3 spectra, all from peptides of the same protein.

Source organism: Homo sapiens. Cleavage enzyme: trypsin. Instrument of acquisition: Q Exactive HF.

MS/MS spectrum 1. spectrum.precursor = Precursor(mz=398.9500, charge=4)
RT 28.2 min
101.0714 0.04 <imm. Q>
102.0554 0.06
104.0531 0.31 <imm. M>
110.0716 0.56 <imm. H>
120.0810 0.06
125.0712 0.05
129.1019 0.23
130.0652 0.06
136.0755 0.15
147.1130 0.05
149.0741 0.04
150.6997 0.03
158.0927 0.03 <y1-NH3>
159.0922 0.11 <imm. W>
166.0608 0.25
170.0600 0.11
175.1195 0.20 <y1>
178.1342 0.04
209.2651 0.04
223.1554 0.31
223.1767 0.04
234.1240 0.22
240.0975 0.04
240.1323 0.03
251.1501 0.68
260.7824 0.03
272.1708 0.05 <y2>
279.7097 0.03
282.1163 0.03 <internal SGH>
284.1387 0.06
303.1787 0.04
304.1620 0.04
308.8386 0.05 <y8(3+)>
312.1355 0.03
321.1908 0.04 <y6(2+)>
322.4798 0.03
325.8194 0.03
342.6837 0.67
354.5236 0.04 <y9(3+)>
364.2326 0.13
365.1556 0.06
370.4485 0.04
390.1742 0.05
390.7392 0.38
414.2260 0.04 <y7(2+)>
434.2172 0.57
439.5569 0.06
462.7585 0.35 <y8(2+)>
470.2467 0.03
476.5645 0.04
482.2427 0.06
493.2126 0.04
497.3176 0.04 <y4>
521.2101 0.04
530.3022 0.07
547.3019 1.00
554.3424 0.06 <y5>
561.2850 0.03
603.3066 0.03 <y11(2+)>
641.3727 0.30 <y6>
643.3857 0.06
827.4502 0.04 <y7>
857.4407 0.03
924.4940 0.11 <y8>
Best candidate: MQQSGHPWSGPKPR (confident, 99%)
Looks chimeric with: IHLMAGR [z=2] - 251.1501: b2 | 303.1787: y3 | 364.2326: b3 | 434.2172: y4 | 547.3019: y5

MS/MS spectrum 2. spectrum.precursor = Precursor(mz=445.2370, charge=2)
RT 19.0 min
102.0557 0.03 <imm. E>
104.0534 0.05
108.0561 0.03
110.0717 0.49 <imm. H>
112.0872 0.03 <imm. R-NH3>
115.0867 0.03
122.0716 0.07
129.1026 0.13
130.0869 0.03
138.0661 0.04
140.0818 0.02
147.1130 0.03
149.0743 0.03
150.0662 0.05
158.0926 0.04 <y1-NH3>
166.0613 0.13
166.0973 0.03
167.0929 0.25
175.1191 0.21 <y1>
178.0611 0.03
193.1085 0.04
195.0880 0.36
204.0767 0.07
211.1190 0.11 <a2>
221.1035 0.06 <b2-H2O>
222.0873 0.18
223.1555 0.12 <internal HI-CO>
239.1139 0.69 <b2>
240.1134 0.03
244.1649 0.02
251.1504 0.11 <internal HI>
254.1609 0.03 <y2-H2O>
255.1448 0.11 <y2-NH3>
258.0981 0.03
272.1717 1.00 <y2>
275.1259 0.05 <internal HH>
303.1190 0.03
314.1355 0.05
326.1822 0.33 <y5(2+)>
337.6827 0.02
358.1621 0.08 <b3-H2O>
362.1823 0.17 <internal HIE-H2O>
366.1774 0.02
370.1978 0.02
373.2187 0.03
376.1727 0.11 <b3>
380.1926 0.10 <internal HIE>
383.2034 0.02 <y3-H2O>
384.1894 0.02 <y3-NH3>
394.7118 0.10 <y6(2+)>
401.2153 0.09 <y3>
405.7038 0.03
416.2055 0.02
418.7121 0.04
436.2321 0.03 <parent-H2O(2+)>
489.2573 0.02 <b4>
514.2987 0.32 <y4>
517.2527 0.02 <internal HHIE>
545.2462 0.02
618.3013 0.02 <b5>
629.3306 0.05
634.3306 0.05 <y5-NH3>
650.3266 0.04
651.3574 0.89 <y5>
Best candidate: THHIEPR (confident, 99%)

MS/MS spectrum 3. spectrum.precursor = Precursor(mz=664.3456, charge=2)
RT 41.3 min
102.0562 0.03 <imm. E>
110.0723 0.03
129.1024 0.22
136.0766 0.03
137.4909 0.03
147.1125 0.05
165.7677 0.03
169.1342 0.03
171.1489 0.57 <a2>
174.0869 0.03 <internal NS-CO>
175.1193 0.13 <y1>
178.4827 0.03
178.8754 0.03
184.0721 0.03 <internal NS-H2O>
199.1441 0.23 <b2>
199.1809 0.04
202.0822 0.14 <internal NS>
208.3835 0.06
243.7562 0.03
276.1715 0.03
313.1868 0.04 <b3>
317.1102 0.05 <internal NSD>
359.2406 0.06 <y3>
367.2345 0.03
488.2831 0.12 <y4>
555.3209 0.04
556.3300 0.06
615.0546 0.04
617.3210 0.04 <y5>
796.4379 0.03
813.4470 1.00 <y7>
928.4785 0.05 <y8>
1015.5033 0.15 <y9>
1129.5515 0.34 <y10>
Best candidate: VVNSDPVEEAIR (confident, 99%)

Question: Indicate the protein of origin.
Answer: Peroxisomal bifunctional enzyme (EHHADH, Q08426).

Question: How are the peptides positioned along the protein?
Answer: VVNSDPVEEAIR (172-183), MQQSGHPWSGPKPR (351-364), THHIEPR (606-612).

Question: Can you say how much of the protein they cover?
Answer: The peptides cover 33 of the 723 residues, i.e. 5%.